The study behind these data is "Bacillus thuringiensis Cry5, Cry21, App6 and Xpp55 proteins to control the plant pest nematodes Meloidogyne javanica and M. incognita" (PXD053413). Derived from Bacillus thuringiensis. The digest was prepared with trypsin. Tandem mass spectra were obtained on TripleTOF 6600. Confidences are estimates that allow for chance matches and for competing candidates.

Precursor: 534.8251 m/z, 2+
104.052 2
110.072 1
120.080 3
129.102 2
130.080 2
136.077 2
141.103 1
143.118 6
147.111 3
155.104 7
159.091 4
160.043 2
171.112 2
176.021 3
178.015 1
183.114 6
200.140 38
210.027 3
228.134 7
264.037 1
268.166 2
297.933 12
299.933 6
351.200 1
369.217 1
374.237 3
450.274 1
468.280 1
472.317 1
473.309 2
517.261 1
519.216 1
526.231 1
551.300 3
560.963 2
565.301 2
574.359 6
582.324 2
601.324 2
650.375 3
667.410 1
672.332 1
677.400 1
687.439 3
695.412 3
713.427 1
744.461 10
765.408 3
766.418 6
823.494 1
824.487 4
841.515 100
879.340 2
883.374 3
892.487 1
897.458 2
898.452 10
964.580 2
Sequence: NLPGLTVNLK
Posterior probability: 0.99
Calculated mass: 1067.6339 Da | Error: +1.6 ppm | Share of listed intensity explained: 64% | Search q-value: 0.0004 | Neutral mass: 1067.636 Da | Order not fixed by the main ion series: N1-L2, N8-L9
Fragment assignments: {"129.102": "y1-18", "143.118": "internal-GL-28", "147.111": "y1", "171.112": "internal-GL", "200.140": "a2", "228.134": "b2", "268.166": "internal-LPG", "374.237": "y3", "468.280": "internal-PGLTV", "473.309": "y4", "574.359": "y5", "582.324": "internal-PGLTVN", "667.410": "a7", "677.400": "b7-18", "687.439": "y6", "695.412": "b7", "744.461": "y7", "823.494": "y8-18", "824.487": "y8-17", "841.515": "y8"}